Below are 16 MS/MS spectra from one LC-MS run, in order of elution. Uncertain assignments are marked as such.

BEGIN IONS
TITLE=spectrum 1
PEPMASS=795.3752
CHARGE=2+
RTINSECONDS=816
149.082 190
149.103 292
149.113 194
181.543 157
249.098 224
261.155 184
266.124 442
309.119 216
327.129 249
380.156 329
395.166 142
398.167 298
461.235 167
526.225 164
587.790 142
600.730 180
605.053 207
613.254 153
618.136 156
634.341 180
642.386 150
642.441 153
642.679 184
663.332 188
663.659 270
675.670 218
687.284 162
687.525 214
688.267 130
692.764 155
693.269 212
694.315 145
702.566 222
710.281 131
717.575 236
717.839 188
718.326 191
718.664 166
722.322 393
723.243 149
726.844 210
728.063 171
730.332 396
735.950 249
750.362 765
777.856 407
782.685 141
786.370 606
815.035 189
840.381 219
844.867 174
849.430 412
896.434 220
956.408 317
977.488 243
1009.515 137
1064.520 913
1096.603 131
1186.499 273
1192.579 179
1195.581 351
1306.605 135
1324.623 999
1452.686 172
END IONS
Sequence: HQEGEIFDTEKEK
Confidence: 90%
Fragment assignments:
b2-NH3	249.098
b2	266.124
b3	395.166
y5	634.341
b6	694.315
y12-H2O++	717.839
y12-NH3++	718.326
b12++	722.322
y12++	726.844
precursor-H2O++	786.370
y7	896.434
b8	956.408
y8	1009.515
b10	1186.499
y10	1195.581
y11-H2O	1306.605
y11	1324.623
y12	1452.686

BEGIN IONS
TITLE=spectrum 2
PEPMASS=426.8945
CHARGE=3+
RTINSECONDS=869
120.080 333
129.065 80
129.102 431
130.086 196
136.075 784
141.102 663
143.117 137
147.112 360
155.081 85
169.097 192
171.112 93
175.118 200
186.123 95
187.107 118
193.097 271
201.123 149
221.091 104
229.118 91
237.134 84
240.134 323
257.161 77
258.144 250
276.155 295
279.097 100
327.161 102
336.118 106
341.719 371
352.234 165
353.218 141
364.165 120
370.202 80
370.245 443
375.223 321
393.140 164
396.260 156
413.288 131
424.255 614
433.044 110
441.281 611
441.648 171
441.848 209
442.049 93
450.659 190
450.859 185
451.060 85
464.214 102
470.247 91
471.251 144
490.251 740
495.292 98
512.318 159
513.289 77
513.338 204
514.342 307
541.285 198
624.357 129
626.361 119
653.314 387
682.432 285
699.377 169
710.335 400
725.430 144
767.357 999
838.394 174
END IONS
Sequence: [Carbamidomethyl]-KALAAGGYDVEK
Confidence: 75%
Also possible: K[Carbamidomethyl]ALAAGGYDVEK [10%]
The site of the modification is ambiguous.
Organism: Homo sapiens
Fragment assignments under the best match:
b2-H2O++	120.080
int. AG	129.065
y1-H2O	129.102
y1-NH3	130.086
imm. Y	136.075
y1	147.112
b1	186.123
int. GY-CO	193.097
int. VE-CO	201.123
int. GY	221.091
int. VE	229.118
b2-NH3	240.134
b2	257.161
y2-H2O	258.144
y2	276.155
int. YD	279.097
y5++	327.161
int. GYD	336.118
b3-H2O	352.234
b3-NH3	353.218
b3	370.245
y3	375.223
int. GGYD	393.140
a4	413.288
b4-NH3	424.255
b4	441.281
y4	490.251
b5-NH3	495.292
b5	512.318
b7	626.361
y5	653.314
y6	710.335
y7	767.357
y8	838.394

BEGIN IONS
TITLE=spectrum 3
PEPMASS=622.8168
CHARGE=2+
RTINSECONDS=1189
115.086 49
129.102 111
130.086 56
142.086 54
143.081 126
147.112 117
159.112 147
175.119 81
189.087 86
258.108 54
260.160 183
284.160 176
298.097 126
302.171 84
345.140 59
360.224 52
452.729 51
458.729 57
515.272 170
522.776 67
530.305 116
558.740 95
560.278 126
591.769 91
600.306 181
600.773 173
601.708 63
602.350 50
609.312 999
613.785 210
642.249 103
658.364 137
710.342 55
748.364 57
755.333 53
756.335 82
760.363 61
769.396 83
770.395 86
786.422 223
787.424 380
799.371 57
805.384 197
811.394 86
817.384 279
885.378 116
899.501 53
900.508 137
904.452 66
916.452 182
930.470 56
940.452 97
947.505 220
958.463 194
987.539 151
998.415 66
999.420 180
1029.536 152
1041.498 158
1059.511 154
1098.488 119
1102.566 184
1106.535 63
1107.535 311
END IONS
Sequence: AADSLQQNLQR picked at isotope +1
Confidence: 35%
Also possible: AADSLQ[Deamidated]QNLQR [5%]
The extra dalton could be deamidation or an isotope peak.
Fragment assignments under the best match:
a2	115.086
b2	143.081
y1	175.119
b3	258.108
b4	345.140
y4	530.305
y5	658.364
y6-NH3	769.396
y6-NH3 13C	770.395
y6	786.422
y6 13C	787.424
y7	899.501
y7 13C	900.508

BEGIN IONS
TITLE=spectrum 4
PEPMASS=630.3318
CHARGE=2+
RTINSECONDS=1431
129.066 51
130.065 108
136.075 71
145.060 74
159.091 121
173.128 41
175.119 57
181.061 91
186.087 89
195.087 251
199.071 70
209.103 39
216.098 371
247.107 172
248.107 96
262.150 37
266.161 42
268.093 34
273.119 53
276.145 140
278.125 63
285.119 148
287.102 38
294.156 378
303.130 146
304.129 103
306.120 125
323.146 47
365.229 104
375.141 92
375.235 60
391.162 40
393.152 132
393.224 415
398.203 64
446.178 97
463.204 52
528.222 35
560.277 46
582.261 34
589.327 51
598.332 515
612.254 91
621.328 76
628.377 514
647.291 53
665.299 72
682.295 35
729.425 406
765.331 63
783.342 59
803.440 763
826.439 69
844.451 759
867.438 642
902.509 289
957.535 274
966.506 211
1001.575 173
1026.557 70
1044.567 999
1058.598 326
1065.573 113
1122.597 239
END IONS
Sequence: SQSIDTPGVISR
Confidence: 90%
Fragment assignments:
y1	175.119
b2-NH3	199.071
b2	216.098
y2	262.150
b3-H2O	285.119
b3	303.130
y3	375.235
b4-H2O	398.203
precursor-H2O++	621.328
y6	628.377
y7	729.425
y8-H2O	826.439
y8	844.451
y9	957.535
y10-H2O	1026.557
y10	1044.567

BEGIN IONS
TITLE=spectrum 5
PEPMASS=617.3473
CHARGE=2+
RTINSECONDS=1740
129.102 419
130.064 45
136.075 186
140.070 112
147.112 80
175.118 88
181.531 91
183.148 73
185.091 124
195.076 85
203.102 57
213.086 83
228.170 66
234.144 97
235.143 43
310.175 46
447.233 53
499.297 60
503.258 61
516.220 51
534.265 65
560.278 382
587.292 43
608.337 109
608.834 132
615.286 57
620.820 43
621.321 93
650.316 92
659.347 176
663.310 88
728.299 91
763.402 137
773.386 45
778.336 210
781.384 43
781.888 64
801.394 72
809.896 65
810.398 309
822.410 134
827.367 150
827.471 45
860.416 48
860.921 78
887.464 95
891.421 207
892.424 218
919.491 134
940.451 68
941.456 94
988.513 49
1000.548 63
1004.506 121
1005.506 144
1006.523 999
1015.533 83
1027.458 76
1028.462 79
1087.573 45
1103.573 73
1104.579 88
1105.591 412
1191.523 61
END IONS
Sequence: KLVEAENSKSK picked at isotope +1
Confidence: 35%
Also possible: KSC[Propionamide]LVKEVEK [15%]
More than one sequence is compatible with the scan.
Fragment assignments under the best match:
y1-H2O	129.102
y1	147.112
y2	234.144
precursor-NH3++	608.337
precursor-NH3++ 13C	608.834
y7	763.402
y8	892.424
y10-NH3	1087.573
y10	1104.579
y10 13C	1105.591

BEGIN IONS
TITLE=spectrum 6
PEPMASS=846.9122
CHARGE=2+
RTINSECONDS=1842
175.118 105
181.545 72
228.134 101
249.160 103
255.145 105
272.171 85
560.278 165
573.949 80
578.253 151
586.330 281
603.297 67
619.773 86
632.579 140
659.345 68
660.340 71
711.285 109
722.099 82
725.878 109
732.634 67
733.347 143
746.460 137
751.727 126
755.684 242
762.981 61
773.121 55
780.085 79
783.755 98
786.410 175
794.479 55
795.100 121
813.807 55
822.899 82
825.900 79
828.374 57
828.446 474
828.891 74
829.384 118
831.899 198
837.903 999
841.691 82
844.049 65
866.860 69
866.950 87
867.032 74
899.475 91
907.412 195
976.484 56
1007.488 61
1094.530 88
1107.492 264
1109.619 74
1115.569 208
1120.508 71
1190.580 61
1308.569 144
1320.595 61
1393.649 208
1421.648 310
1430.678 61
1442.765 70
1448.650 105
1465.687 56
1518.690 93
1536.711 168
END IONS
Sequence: VQQAESLEAESNLPR + a sodium ion in place of a proton (+21.982 Da) (site open)
Confidence: 90%
Organism: Homo sapiens
Fragment assignments:
y1	175.118
b2	228.134
y2-NH3	255.145
y2	272.171
b5	578.253
y5	586.330
y13++	733.347
y7	786.410
precursor-H2O++	837.903
b8	907.412
b10	1107.492
y10	1115.569
b12	1308.569
y12-NH3	1320.595
a13	1393.649
b13	1421.648
y13-NH3	1448.650
y13	1465.687
b14	1518.690

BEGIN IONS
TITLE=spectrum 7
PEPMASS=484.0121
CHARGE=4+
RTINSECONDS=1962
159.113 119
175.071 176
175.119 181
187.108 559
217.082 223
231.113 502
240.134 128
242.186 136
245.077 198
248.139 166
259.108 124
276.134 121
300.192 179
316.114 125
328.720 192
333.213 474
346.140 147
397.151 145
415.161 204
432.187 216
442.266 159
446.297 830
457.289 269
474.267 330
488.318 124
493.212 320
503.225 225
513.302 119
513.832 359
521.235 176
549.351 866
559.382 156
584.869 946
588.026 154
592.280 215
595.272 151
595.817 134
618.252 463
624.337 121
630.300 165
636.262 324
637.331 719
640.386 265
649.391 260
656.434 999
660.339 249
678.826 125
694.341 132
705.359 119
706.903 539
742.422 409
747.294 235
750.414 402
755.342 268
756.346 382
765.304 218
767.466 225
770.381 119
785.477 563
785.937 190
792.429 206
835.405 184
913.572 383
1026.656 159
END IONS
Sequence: QFSSADEAALKEPIIK[Carboxymethyl]K
Confidence: 50%
Also possible: QFSSADEAALKEPIIKK[Carboxymethyl] [25%]
The site of the modification is ambiguous.
Fragment assignments under the best match:
int. SS	175.071
int. DE-CO	217.082
int. LK	242.186
int. DE	245.077
a2	248.139
b2-NH3	259.108
b2	276.134
int. IK[Carboxymethyl]	300.192
int. ADE	316.114
y5++	328.720
y2	333.213
b3-NH3	346.140
b4-H2O	432.187
int. ALKE	442.266
y3	446.297
y7++	457.289
b5-H2O	503.225
y8++	513.832
b5	521.235
y9++	549.351
y4	559.382
y10++	584.869
b6-H2O	618.252
b12-H2O++	630.300
b6	636.262
y11-H2O++	640.386
y11++	649.391
y5	656.434
b13-H2O++	678.826
y12++	706.903
y13++	742.422
b7-H2O	747.294
b7	765.304
y6-H2O	767.466
y6	785.477
y14++	785.937
y7	913.572
y8	1026.656

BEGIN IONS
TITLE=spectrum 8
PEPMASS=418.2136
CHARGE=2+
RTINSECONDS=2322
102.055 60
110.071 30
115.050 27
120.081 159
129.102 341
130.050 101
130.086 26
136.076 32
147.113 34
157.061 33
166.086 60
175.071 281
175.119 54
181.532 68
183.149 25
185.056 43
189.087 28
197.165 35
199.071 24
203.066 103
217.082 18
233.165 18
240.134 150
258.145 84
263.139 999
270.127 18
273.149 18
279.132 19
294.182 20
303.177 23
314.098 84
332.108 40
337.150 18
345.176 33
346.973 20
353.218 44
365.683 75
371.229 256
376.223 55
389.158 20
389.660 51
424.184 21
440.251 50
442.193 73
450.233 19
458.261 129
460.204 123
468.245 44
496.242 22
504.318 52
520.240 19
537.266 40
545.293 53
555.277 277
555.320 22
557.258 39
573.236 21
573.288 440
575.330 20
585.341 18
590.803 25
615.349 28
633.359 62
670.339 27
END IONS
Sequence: DSEKIPF
Confidence: 98%
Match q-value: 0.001
Fragment assignments:
imm. E	102.055
imm. F	120.081
y1	166.086
a2	175.071
b2-H2O	185.056
int. SE-CO	189.087
int. SE-H2O	199.071
b2	203.066
int. SE	217.082
int. EK-H2O	240.134
int. EK	258.145
y2	263.139
b3-H2O	314.098
b3	332.108
int. SEK	345.176
int. EKI-H2O	353.218
int. EKI	371.229
y3	376.223
b4-H2O	442.193
int. SEKI	458.261
b4	460.204
y4	504.318
a5	545.293
b5-H2O	555.277
b5	573.288
y5-H2O	615.349
y5	633.359
b6	670.339

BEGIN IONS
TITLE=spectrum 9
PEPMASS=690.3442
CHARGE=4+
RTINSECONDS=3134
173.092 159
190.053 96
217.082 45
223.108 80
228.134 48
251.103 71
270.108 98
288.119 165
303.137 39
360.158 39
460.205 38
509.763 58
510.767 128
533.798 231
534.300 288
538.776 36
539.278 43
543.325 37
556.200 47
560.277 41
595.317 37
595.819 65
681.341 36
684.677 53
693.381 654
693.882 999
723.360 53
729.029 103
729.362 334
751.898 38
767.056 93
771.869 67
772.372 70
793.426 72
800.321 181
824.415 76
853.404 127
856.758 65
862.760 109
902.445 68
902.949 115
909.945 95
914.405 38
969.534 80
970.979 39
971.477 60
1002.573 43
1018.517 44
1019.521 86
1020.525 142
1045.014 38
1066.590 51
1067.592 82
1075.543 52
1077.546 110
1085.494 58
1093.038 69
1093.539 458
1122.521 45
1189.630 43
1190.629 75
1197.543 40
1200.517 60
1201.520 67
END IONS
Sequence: TADTAIPFHSTDDPPRPTFDSLLSR picked at isotope +1
Confidence: 90%
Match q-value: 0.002; Organism: Homo sapiens
Fragment assignments:
b2	173.092
b3-H2O	270.108
b3	288.119
b5	460.205
y9-NH3++	509.763
y14+++	539.278
y12++	693.381
y12++ 13C	693.882
y19+++	729.029
y19+++ 13C	729.362
b16-NH3++	853.404
y16++	902.445
y16++ 13C	902.949
y17++	970.979
y17++ 13C	971.477
y9-NH3	1018.517
y9-NH3 13C	1019.521
y19++	1093.038
y19++ 13C	1093.539

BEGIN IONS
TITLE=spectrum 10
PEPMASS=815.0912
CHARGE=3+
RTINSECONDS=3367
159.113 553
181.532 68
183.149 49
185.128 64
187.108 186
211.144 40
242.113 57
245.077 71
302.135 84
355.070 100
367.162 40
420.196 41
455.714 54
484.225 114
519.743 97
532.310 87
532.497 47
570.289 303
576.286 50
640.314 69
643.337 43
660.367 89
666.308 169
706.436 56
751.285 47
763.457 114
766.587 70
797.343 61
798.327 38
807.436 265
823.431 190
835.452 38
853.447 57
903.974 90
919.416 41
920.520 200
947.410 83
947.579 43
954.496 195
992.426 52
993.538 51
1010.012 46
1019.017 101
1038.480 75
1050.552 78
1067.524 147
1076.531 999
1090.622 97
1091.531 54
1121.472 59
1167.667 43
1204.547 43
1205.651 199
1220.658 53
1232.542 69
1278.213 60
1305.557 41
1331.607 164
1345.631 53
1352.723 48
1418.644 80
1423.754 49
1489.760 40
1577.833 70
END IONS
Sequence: M[Oxidation]HAVGGAAGAAGALAGLGGLPGVPGPDGK picked at isotope +1
Confidence: 85%
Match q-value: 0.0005; Organism: Homo sapiens
Fragment assignments:
y2-NH3	187.108
y3-NH3	302.135
int. PGPD	367.162
b10++	420.196
b11++	455.714
b12++	484.225
b13++	519.743
y6	570.289
b14++	576.286
b16++	640.314
y9	823.431
y11	993.538
b13	1038.480
y12	1050.552
y14	1220.658

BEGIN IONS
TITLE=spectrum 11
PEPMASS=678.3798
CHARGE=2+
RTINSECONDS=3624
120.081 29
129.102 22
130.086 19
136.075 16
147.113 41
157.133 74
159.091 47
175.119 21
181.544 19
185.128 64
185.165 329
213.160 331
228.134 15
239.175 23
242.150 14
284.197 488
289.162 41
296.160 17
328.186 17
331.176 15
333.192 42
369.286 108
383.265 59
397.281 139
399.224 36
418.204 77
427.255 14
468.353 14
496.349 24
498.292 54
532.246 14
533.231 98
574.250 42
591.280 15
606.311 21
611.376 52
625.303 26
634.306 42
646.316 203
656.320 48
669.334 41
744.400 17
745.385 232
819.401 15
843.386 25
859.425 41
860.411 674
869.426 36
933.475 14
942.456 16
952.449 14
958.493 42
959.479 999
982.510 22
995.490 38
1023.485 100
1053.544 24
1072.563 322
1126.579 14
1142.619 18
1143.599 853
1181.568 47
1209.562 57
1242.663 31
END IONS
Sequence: LVAIVDVIDQ[Deamidated]NR
Confidence: 95%
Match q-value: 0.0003; Organism: Homo sapiens
Fragment assignments:
int. AI-CO	157.133
y1	175.119
int. AI	185.128
a2	185.165
b2	213.160
b3	284.197
y2	289.162
int. IVD	328.186
a4	369.286
int. VAIV	383.265
b4	397.281
int. AIVD	399.224
y3	418.204
int. IVDV	427.255
a5	468.353
b5	496.349
y4	533.231
b6	611.376
y5	646.316
y6	745.385
y7-NH3	843.386
y7	860.411
y8-NH3	942.456
y8	959.479
y9	1072.563
y10-NH3	1126.579
y10	1143.599
y11	1242.663

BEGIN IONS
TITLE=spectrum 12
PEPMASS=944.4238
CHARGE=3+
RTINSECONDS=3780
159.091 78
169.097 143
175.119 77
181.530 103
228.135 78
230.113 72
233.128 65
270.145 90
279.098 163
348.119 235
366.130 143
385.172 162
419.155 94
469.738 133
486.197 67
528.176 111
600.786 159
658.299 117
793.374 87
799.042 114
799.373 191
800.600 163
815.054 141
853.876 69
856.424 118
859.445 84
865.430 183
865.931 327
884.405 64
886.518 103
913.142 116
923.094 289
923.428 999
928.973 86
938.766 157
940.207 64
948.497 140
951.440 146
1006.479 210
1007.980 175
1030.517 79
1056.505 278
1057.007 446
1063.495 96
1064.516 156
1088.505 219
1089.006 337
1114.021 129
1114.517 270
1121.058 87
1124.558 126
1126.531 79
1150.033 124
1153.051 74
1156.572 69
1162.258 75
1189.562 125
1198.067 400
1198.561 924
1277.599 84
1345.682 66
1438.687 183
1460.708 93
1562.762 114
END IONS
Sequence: C[Pyro-carbamidomethyl]PEGTKPM[Oxidation]LIFAGDDFDVTEDYRR
Confidence: 35%
Fragment assignments:
y1	175.119
y7++	469.738
b5	528.176
y9++	600.786
y10++	658.299
precursor-CH4SO+++	923.094
y18-CH4SO++	1056.505
y18-CH4SO++ 13C	1057.007
y18++	1088.505
y18++ 13C	1089.006
b10	1126.531

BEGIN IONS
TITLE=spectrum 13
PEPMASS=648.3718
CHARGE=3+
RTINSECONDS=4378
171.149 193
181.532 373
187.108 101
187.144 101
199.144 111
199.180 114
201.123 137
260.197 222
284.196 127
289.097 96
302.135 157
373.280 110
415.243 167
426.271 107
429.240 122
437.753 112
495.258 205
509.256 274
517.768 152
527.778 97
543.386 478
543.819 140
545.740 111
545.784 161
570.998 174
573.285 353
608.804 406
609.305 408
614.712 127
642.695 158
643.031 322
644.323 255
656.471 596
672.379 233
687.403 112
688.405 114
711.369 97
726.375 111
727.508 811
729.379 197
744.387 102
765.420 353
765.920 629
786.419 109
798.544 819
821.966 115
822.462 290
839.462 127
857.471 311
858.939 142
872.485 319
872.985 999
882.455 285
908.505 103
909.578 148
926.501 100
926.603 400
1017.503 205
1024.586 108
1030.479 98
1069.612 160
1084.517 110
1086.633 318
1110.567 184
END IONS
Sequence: K[Carboxymethyl]AAAKESLC[Carbamidomethyl]QAALGLILK
Confidence: 50%
Also possible: KAAAK[Carboxymethyl]ESLC[Carbamidomethyl]QAALGLILK [25%]
The site of the modification is ambiguous.
Fragment assignments under the best match:
y3++	187.144
int. SL	201.123
y2	260.197
int. LGL	284.196
int. C[Carbamidomethyl]Q	289.097
y3	373.280
b8++	429.240
b9++	509.256
y5	543.386
y10++	543.819
b10++	573.285
b11++	608.804
b11++ 13C	609.305
precursor-NH3+++	642.695
precursor-NH3+++ 13C	643.031
b12++	644.323
y6	656.471
b7-H2O	726.375
y7	727.508
b14++	729.379
b7	744.387
y8	798.544
b8-H2O	839.462
b8	857.471
y9-NH3	909.578
y9	926.603
b9	1017.503
y10-NH3	1069.612
y10	1086.633

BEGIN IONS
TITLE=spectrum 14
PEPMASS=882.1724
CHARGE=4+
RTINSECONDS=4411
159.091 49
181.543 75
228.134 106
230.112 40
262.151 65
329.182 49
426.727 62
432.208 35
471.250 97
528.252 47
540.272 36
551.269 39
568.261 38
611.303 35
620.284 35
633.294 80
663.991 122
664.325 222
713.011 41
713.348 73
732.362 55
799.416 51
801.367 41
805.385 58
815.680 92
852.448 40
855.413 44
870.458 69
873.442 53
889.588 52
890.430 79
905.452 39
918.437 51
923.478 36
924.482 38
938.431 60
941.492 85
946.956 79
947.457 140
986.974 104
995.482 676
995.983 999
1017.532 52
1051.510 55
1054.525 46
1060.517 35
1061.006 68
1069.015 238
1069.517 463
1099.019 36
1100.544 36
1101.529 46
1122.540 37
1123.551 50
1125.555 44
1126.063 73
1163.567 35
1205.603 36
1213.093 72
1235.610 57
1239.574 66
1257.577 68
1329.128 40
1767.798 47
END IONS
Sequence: QVEDLLTAAC[Carbamidomethyl]SSIFPGAGTN[Deamidated]QELALHC[Carbamidomethyl]LHESR
Confidence: 15%
Also possible: QVEDLLTAAC[Carbamidomethyl]SSIFPGAGTNQELALHC[Carbamidomethyl]LHESR picked at isotope +1 [10%]; QVEDLLTAAC[Carbamidomethyl]SSIFPGAGTNQ[Deamidated]ELALHC[Carbamidomethyl]LHESR [5%]
Fragment assignments under the best match:
b2	228.134
int. AGT	230.112
y2	262.151
a3	329.182
y4	528.252
b5-NH3	568.261
y18+++	664.325
y19+++	713.348
b7	799.416
y6	801.367
b8-H2O	852.448
b8	870.458
b9-H2O	923.478
b9-NH3	924.482
y7	938.431
b9	941.492
y17++	947.457
y18-H2O++	986.974
y18++	995.983
y8	1051.510
y19-H2O++	1060.517
y19-NH3++	1061.006
y19++	1069.517
b10	1101.529
y9	1122.540
y9 13C	1123.551
y20++	1126.063
y22++	1213.093
y10	1235.610
b12-H2O	1257.577

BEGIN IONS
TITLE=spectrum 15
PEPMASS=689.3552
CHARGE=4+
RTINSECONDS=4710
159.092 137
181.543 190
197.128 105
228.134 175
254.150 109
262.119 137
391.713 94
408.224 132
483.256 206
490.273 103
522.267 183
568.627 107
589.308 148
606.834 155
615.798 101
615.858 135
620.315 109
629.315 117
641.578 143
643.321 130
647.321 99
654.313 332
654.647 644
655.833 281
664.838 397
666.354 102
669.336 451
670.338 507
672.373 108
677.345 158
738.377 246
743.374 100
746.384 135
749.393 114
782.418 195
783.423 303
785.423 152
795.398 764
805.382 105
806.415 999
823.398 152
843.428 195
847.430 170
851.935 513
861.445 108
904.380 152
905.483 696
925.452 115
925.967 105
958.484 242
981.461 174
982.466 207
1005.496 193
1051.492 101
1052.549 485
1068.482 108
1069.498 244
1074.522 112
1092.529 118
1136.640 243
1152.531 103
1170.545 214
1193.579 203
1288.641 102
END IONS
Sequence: K[Carboxymethyl]QKVEGTEPTTAFNLFVGNLNFNK
Confidence: 20%
Also possible: KQK[Carboxymethyl]VEGTEPTTAFNLFVGNLNFNK [15%]
The site of the modification is ambiguous.
Fragment assignments under the best match:
int. NL	228.134
int. FN	262.119
y3	408.224
y4	522.267
b11-H2O++	620.315
b11++	629.315
b12-H2O++	655.833
b12++	664.838
b13++	738.377
y6	749.393
b14++	795.398
y7	806.415
b15-NH3++	843.428
b15++	851.935
y8	905.483
b8	958.484
y18-NH3++	1005.496
y9	1052.549

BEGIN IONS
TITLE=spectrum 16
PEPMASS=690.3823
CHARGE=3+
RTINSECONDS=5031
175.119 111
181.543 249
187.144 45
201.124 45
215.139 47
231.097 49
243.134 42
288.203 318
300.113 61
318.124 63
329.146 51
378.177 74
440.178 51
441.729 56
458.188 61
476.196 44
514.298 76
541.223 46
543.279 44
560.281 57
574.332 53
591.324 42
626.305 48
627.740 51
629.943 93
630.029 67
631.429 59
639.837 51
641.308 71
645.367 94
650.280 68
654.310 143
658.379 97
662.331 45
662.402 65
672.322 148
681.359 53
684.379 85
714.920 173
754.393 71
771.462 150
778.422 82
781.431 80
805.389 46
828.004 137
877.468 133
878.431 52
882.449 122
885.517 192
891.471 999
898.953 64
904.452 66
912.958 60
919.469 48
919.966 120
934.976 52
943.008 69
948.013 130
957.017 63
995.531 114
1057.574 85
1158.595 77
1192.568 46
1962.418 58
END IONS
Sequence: C[Pyro-carbamidomethyl]RDLLLQLYLQRPELR
Confidence: 75%
Fragment assignments:
y1	175.119
int. EL-CO	215.139
int. EL	243.134
y2	288.203
b2	300.113
b7++	441.729
y4	514.298
b5	641.308
y10++	658.379
precursor-H2O+++	684.379
y11++	714.920
b6	754.393
y12++	771.462
b12++	778.422
y6-NH3	781.431
y13++	828.004
b7	882.449
y14++	885.517
b14++	891.471
b15++	948.013
b8	995.531
y8-NH3	1057.574
b9	1158.595

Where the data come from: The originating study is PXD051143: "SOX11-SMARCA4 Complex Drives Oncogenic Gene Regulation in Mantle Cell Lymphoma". Derived from Homo sapiens. Recorded for this sample: strain: JVM2; material: nuclear protein extract; genotype: BioID2-SOX11 fusion; treatment: doxycycline 0.1 ug/mL and biotin 50 uM; time: 24 h; extract: streptavidin pull-down of biotinylated proteins. Protease: trypsin. The spectra come from Orbitrap Fusion Lumos, and fragmentation was by HCD.